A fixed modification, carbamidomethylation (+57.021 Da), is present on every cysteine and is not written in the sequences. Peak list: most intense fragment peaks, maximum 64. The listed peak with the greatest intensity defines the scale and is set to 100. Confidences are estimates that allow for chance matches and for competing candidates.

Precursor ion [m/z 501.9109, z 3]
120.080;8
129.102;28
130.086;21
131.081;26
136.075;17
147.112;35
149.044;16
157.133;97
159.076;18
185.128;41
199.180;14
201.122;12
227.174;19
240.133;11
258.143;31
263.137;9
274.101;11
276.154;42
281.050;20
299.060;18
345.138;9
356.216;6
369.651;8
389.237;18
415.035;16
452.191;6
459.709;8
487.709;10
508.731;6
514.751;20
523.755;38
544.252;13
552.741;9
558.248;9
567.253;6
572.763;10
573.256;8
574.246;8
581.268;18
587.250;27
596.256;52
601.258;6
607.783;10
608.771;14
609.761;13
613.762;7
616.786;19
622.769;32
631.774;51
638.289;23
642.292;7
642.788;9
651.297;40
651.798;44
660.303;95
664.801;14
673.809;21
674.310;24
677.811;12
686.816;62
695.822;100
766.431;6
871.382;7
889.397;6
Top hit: LASADIETYLLEK with a calcium ion in place of two protons (+37.947 Da); the site is not settled (highly likely)
Peak labels: 129.102 = y1-H2O, 130.086 = y1-NH3, 131.081 = AS-CO internal, 136.075 = imm(Y), 147.112 = y1, 157.133 = a2, 159.076 = AS internal, 185.128 = b2, 199.180 = LL-CO internal, 227.174 = LL internal, 258.143 = y2-H2O, 274.101 = SAD internal, 276.154 = y2, 345.138 = ASAD internal, 356.216 = LLE internal, 389.237 = y3, 514.751 = y8-H2O++, 523.755 = y8++, 581.268 = y9++, 607.783 = y10-H2O++, 616.786 = y10++, 651.297 = y11-H2O++, 651.798 = y11-H2O++ M+1, 660.303 = y11++, 686.816 = y12-H2O++, 695.822 = y12++, 766.431 = y6

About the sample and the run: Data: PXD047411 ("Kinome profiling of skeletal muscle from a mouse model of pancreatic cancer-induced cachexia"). Origin (species): Mus musculus. Sample details: strain: C57BL/6J; material: quadriceps muscle; extract: multiplexed kinase inhibitor bead enrichment. Digestion enzyme: trypsin. Setup: Q Exactive HF, HCD.